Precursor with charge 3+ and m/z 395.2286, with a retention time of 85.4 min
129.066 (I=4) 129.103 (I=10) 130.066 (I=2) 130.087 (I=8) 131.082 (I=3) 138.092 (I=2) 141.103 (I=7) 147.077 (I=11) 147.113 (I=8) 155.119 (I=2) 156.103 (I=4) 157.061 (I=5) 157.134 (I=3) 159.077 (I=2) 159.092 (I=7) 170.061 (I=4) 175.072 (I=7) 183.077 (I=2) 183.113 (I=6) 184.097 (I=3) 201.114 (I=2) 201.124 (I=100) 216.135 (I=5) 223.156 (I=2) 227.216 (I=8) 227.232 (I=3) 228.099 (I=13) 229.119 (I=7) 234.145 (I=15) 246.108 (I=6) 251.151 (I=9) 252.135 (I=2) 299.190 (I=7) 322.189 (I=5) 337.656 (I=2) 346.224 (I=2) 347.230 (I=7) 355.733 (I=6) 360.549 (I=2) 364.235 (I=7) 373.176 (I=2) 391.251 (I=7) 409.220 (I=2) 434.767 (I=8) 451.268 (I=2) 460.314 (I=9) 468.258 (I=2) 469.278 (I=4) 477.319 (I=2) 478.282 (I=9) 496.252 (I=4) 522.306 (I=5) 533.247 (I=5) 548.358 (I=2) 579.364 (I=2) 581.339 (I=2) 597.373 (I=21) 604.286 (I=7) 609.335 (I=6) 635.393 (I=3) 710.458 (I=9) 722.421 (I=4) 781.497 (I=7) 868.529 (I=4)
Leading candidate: DLSSALHLLSK
Match confidence: very strong
Formula: C52H90N14O17
Monoisotopic mass: 1182.6608 Da
Error: +2.6 ppm
Intensity explained: 75%
Cleavages seen: 9 of 10
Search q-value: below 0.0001
Protein match: Spectrin beta chain (sptbn2, A0AB32TRJ9)
Residues: 672-682
Fragment matches: y(1) 147.113, y(2) 234.145, y(3) 347.230, y(4) 460.314, y(5) 597.373, y(5) 2+ 299.190, y(6) 710.458, y(6) 2+ 355.733, y(7) 781.497, y(7) 2+ 391.251, y(8) 868.529, y(8) 2+ 434.767, y(9) 2+ 478.282, b(2) 229.119, y(1)-H2O 129.103, y(1)-NH3 130.087, y(2)-H2O 216.135, y(5)-H2O 579.364, y(9)-H2O 2+ 469.278, a(2) 201.124, int(SA-CO) 131.082, int(SS-CO) 147.077, int(SS-H2O) 157.061, int(SA) 159.077, int(SS) 175.072, int(LH-CO) 223.156, int(SSA-H2O) 228.099, int(SSA) 246.108, int(LH) 251.151, int(ALH) 322.189, int(LHL) 364.235, int(SALH) 409.220, int(HLLS) 451.268, int(LHLL) 477.319

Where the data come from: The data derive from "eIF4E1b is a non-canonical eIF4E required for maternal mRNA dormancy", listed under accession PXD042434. The sample under study is from Danio rerio. Protease: trypsin. Fragmentation method: HCD.